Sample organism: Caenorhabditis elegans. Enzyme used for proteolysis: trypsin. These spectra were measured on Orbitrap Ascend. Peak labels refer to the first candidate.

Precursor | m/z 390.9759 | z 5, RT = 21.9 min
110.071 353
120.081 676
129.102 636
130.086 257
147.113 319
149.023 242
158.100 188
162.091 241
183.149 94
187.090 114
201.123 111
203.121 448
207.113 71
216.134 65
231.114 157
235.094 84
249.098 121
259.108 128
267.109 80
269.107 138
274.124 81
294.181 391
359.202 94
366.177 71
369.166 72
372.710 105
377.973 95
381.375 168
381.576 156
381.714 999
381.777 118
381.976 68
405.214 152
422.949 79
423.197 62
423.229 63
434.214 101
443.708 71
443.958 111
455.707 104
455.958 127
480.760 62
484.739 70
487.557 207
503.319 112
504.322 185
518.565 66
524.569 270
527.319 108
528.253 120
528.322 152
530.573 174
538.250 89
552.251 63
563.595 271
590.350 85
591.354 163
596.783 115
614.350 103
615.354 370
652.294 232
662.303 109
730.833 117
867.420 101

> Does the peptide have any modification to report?
No, none to report.

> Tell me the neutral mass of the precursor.
1949.843 Da [(m/z − 1.00728) × 5].

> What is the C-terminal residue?
K, lysine.

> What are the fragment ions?
110.071 imm(H) | 120.081 imm(F) | 129.102 y1-H2O | 130.086 y1-NH3 | 147.113 y1 | 235.094 a2 | 294.181 y2 | 366.177 int(VEH) | 405.214 y3-H2O | 434.214 y7++ | 484.739 y8++ | 487.557 y12+++ | 528.253 y9++ | 530.573 y13+++ | 538.250 y4 | 563.595 y14+++ | 596.783 y10++ | 652.294 y5 | 662.303 y11++ | 730.833 y12++ | 867.420 y7

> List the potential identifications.
MMVEHMHSTSKNDEFK
How sure: 99%

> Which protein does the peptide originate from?
Condensin complex subunit 1 (dpy-28, Q9U2M1), residues 1377 to 1392.

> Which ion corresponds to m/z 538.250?
Ion: y4. m/z: 538.250. Corresponds to the last 4 residues (DEFK), charge 1+.